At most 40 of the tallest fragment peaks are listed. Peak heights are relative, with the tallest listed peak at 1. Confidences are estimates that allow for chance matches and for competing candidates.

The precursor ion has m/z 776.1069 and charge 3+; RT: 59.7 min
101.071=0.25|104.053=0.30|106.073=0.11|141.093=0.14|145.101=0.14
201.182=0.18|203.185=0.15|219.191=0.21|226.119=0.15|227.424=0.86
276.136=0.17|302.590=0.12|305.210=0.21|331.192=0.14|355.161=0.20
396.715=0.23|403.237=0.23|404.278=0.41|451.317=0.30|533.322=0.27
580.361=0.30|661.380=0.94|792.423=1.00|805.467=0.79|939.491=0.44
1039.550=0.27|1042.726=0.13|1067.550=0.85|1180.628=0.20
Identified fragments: y1 = 451.317; y2 = 580.361; y4 = 805.467; y4++ = 403.237; b1 = 404.278; b2 = 533.322; b3 = 661.380; b4 = 792.423; b5 = 939.491; b6 = 1067.550; b7 = 1180.628; a6 = 1039.550; internal-PQ = 226.119; internal-PQE = 355.161; Imm-Q = 101.071; Imm-M = 104.053; whole tag = 305.210
Rank 1: (itraq8)-VEQMFQILLDPQEK(itraq8)
Chance of being right: 90%
Formula: C91[13C]14H172N24[15N]2O30S; Monoisotopic mass: 2325.2864 Da; Precursor error: +5.4 ppm; Matched intensity: 73%; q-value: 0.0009; Precursor neutral mass: 2325.299 Da

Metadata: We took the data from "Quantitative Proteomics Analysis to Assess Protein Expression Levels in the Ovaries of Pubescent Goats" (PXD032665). The specimen is from Capra hircus. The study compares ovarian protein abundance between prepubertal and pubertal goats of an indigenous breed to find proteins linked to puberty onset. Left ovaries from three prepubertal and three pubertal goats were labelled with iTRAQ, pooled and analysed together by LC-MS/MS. Recorded for this sample: strain: Anhui white goat; material: ovary; itraq mix: prepubertal and pubertal ovaries. Proteins were proteolysed with trypsin. The data come from Q Exactive HF.